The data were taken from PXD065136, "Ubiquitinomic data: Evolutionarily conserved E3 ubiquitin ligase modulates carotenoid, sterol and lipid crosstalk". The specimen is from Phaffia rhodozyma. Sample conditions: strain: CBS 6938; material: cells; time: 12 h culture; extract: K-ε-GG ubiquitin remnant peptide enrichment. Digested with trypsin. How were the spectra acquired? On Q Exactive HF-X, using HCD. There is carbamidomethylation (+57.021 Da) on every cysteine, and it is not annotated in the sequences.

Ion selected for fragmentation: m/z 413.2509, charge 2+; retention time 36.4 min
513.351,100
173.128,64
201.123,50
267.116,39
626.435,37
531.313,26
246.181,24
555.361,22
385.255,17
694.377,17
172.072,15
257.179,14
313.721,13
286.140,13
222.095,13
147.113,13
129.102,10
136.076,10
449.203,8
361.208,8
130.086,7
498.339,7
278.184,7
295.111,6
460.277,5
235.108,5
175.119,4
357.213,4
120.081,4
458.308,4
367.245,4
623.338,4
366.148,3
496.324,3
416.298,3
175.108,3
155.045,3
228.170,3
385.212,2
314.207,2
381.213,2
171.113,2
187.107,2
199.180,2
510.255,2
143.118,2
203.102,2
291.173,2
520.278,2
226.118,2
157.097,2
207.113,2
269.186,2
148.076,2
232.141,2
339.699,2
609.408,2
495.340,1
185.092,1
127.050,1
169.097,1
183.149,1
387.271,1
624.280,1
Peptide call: GNVPALVR (confidence 90%)
Mods: none | Elemental formula: C36H64N12O10 | Share of listed intensity explained: 9% | Bond coverage: 5 of 7 | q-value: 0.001 | Protein match: Nuclear export receptor CSE1/CAS (Importin beta superfamily) (A0A0F7SGM6) | Species: Phaffia rhodozyma | Precursor neutral mass: 824.487 Da
Marked peaks: 175.12: y1 +R, 387.27: y3 +LV, 458.31: y4 +A, 555.36: y5 +P, 278.18: y5^2+, 172.07: b2 +GN, 155.05: b2-17
Probable second peptide in the scan: MYAVDVK (2+, m/z 413.21): 147.11: y1, 246.18: y2, 295.11: b2, 361.21: y3, 366.15: b3, 460.28: y4, 531.31: y5, 694.38: y6